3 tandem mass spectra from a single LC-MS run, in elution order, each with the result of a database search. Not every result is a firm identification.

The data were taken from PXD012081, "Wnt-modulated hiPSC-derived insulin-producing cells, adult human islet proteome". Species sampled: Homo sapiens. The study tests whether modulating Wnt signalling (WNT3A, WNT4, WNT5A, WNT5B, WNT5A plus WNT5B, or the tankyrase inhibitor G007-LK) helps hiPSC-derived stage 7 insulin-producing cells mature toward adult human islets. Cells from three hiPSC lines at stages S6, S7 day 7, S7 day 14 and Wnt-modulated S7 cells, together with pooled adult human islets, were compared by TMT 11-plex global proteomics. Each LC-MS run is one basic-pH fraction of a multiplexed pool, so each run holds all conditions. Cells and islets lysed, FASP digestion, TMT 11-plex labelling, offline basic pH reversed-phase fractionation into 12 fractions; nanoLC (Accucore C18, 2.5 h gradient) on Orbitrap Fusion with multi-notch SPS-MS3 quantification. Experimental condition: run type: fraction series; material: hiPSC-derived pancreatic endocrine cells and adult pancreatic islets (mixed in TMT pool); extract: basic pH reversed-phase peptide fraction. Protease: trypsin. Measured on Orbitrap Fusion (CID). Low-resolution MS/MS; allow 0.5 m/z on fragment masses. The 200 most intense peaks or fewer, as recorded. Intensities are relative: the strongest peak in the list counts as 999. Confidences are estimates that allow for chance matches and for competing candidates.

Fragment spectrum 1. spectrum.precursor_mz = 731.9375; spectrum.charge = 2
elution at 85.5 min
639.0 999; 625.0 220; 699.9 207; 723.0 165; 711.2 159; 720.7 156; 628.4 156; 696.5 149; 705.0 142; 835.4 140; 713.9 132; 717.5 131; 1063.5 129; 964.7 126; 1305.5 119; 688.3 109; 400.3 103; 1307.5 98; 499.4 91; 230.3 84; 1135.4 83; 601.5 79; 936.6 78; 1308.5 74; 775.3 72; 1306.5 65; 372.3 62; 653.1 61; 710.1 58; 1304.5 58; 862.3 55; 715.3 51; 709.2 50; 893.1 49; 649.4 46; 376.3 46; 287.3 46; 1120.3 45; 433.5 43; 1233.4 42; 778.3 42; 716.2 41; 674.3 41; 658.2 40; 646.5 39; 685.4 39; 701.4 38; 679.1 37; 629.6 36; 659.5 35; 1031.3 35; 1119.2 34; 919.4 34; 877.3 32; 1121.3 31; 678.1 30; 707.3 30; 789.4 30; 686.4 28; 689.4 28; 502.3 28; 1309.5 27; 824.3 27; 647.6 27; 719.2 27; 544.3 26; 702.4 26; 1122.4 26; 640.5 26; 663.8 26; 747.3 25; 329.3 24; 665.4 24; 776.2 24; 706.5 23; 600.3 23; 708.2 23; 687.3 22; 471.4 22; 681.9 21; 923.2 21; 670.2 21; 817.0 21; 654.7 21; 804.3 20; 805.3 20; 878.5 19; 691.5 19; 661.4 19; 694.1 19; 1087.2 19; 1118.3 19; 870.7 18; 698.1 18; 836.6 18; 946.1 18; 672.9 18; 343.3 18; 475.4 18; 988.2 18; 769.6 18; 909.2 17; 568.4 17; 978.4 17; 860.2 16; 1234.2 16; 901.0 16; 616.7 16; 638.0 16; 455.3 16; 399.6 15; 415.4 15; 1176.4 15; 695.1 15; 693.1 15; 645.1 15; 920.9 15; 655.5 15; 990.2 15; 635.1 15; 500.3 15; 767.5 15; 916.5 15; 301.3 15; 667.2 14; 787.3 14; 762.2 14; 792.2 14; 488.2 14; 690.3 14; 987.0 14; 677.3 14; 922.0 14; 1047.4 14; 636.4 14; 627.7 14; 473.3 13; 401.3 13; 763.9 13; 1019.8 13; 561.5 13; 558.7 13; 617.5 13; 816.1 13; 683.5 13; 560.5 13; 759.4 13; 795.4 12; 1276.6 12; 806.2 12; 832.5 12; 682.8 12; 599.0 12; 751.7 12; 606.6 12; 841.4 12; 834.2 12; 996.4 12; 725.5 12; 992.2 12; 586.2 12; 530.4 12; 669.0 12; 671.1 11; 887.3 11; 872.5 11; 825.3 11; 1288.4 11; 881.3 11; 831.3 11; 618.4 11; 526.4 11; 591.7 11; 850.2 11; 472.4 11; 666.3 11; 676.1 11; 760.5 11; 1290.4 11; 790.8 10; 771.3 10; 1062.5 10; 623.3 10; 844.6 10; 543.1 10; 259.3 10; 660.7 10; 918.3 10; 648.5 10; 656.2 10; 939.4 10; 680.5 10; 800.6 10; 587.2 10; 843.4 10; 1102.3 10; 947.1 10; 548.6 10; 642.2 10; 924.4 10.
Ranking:
  [+229.1629]-LRSAGRC[+57.0215]GK[+229.1629] (prob. 70%)
  anything else (prob. 30%)
Precursor neutral mass: 1461.860 Da
What each peak is: p-18^2 (723.0), b5-18 (696.5), y7 (964.7), b2 (499.4), y1 (376.3), y5-17 (789.4), b4-17 (640.5), a2 (471.4), b2 iso1 (500.3)

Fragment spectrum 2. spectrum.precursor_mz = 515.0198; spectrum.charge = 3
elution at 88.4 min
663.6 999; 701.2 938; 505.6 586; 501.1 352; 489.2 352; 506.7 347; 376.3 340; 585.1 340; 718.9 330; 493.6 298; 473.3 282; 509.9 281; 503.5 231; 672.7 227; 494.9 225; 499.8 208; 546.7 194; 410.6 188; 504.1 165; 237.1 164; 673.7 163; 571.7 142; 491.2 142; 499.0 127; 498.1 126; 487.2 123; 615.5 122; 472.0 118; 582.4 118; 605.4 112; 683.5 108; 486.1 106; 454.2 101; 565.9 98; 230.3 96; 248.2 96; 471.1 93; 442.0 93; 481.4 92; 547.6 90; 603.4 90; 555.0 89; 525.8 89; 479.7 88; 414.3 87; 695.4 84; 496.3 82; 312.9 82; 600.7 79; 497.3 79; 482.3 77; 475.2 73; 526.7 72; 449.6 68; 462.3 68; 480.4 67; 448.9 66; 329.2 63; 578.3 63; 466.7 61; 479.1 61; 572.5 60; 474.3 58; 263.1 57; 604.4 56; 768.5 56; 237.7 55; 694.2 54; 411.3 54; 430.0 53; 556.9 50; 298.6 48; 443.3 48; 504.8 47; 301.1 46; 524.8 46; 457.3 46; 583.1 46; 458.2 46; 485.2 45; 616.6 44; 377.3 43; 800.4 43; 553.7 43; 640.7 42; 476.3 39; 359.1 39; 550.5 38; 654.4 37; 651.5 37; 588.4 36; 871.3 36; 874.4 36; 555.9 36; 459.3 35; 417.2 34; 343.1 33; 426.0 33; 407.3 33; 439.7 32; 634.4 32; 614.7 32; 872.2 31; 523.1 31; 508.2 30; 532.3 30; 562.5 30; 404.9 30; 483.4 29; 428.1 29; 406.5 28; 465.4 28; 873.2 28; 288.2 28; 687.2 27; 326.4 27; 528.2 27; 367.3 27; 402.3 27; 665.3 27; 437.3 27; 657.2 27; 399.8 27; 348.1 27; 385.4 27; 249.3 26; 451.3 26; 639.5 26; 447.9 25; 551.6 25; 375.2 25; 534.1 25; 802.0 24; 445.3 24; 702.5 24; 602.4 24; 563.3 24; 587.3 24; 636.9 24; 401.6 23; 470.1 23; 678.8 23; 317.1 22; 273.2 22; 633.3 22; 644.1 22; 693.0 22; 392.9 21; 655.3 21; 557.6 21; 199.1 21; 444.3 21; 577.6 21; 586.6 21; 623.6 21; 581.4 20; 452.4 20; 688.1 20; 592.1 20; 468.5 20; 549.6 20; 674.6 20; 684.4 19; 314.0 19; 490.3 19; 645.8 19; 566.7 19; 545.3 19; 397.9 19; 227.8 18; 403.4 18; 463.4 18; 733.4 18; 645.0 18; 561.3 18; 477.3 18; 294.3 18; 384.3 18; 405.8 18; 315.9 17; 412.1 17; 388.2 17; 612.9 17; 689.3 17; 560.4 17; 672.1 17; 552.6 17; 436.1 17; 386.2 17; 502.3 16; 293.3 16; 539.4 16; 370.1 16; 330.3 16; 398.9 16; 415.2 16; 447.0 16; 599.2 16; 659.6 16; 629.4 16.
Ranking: unknown
Precursor neutral mass: 1542.038 Da

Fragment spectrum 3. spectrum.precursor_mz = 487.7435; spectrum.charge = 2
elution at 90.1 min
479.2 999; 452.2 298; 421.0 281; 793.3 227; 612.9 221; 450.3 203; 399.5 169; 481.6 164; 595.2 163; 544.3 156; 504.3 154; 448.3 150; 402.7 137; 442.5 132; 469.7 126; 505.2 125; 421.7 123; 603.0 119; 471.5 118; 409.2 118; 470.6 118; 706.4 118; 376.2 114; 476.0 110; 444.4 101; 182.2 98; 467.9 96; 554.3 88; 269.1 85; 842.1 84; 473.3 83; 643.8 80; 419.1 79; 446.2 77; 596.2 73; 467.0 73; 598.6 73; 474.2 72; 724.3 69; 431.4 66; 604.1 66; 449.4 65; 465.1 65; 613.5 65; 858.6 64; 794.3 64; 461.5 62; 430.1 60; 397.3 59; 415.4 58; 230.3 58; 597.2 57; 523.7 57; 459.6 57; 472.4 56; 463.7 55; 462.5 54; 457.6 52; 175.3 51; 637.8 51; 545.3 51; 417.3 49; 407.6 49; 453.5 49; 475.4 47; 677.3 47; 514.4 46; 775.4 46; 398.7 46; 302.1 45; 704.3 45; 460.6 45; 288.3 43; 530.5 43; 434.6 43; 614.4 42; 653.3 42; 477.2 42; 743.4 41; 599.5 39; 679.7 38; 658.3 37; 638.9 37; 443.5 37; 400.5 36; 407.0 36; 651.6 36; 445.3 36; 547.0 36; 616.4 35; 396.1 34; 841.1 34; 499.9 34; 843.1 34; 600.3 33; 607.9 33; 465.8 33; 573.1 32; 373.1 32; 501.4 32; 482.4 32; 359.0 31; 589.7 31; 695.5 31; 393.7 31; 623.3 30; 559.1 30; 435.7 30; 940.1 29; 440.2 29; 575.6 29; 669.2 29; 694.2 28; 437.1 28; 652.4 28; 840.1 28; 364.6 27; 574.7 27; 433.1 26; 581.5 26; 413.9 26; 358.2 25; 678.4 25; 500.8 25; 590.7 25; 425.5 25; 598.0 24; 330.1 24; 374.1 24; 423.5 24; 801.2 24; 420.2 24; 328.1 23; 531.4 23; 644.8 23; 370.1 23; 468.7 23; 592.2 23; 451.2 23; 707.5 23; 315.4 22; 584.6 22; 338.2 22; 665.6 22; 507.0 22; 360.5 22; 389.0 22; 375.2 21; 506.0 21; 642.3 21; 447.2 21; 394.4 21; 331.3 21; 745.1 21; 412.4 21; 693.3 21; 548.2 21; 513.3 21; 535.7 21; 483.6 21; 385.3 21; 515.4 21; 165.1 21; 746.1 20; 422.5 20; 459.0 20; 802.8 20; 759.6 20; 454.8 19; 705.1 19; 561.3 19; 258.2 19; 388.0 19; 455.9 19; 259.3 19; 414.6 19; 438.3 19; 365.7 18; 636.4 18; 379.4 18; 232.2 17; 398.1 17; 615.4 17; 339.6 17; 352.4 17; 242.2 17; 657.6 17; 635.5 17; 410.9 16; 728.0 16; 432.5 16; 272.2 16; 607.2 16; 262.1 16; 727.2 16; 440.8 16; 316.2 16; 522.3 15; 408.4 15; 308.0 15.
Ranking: none found
Precursor neutral mass: 973.472 Da